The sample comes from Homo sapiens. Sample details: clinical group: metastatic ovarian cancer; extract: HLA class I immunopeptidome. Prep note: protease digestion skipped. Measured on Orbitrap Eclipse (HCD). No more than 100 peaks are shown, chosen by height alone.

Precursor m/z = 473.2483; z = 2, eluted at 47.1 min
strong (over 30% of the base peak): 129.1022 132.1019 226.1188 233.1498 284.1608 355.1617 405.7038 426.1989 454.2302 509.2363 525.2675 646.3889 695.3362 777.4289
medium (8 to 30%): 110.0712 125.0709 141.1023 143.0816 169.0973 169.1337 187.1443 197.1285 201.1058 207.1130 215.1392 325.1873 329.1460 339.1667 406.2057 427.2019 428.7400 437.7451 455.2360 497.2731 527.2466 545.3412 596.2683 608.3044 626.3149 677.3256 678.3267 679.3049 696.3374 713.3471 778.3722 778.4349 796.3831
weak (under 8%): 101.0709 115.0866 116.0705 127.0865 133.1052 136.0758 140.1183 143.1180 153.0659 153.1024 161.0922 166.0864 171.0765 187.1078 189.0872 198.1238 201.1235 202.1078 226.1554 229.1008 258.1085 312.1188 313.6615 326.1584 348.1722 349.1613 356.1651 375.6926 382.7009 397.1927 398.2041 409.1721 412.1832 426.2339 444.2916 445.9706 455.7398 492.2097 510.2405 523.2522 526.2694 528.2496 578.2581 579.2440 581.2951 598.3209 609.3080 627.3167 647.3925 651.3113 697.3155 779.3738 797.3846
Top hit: VPQEATSTL
Certainty: 99%
Modified residues: none; Theoretical neutral mass: 944.4815 Da; Protein: Sickle tail protein homolog (KIAA1217, Q5T5P2); Protein positions: 919-927; Organism: Homo sapiens; Measured neutral mass: 944.482 Da; Order not shown by the fragments: V1-P2
Ion assignments:
y1 +L: 132.1019
y2 +T: 233.1498
b2 +VP: 197.1285
b3 +Q: 325.1873
b4 +E: 454.2302
b5 +A: 525.2675
b6 +T: 626.3149
b7 +S: 713.3471
y2-H2O: 215.1392
b6-H2O: 608.3044
b7-H2O: 695.3362
b8-H2O: 796.3831
a2: 169.1337
a4: 426.2339
a5: 497.2731
a6: 598.3209
internal QEA: 329.1460
internal PQE: 355.1617
internal PQEA: 426.1989
internal PQEAT: 527.2466
imm. Q: 101.0709
y1 isotope: 133.1052
internal PQE isotope: 356.1651
internal PQEA isotope: 427.2019
b4 isotope: 455.2360
b5 isotope: 526.2694
internal PQEAT isotope: 528.2496
b6-H2O isotope: 609.3080
b6 isotope: 627.3167
b7-H2O isotope: 696.3374
b8-H2O isotope: 797.3846